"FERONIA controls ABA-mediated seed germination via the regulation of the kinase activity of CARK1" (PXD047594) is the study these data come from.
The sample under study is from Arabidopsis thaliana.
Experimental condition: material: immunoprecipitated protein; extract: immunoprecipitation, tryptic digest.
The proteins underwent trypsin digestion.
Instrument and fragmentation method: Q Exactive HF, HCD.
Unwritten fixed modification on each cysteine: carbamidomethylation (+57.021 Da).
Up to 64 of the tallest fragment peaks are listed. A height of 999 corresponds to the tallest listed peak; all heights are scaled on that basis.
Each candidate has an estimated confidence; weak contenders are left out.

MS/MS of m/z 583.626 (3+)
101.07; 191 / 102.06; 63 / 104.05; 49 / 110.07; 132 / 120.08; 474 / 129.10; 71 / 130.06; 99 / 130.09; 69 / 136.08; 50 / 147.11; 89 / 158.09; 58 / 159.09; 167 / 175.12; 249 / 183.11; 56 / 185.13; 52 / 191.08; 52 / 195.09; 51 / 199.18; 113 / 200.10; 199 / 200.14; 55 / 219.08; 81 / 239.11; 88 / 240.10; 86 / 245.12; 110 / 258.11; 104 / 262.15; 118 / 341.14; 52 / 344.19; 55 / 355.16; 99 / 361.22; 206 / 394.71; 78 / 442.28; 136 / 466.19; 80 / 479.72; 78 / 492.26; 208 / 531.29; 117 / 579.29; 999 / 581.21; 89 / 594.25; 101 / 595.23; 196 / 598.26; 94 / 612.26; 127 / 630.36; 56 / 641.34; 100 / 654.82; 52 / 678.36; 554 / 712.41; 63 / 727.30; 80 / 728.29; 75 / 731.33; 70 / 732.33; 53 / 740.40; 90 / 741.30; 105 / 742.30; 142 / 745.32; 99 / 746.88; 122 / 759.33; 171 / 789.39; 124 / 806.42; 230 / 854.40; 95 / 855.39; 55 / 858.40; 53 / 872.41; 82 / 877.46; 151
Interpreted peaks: no ion series assigned
Possible identities: unidentified
Observed mass: 1747.856 Da